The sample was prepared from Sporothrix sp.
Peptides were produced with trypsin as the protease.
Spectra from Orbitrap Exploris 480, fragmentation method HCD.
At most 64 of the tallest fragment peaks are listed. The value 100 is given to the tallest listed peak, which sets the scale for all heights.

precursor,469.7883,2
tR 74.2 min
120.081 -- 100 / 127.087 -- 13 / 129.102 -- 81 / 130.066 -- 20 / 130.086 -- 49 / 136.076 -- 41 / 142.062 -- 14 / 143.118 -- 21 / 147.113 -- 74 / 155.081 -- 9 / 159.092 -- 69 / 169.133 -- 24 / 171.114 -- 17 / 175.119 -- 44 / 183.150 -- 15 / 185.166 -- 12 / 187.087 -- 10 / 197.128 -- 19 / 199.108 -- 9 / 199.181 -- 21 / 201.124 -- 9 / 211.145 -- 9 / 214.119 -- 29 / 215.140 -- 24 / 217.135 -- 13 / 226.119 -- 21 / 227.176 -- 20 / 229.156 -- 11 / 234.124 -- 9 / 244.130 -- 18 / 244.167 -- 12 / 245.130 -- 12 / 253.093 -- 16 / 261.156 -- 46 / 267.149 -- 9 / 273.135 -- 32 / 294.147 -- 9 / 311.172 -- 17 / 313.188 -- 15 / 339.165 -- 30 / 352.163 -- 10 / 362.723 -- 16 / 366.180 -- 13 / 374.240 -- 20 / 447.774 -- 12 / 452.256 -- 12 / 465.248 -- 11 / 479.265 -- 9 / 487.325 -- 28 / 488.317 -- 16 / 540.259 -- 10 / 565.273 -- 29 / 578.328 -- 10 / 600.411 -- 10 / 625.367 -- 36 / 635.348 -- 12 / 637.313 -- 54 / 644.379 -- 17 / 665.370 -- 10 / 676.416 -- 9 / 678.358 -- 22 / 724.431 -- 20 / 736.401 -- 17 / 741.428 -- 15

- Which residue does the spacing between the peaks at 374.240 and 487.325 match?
  The observed gap, 113.085, agrees with the residue mass of leucine or isoleucine (L/I), 113.084.

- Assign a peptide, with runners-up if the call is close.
  [Gln->pyro-Glu]-QNLLLINK, very strong

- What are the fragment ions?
  129.102 → y1-H2O
147.113 → y1
130.086 → y1-NH3
261.156 → y2
339.165 → b3
487.325 → y4
374.240 → y3
244.130 → y2-NH3
311.172 → a3
244.167 → y4^2
452.256 → b4
600.411 → y5

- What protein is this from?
  CP-type G domain-containing protein (SEUCBS140593_006925, A0ABP0C8X3, Sporothrix eucalyptigena), residues 216 to 223.

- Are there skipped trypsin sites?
  Count: 0.

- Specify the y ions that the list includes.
  y1, y2, y3, y4 and y5.

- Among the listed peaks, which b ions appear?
  b3 and b4.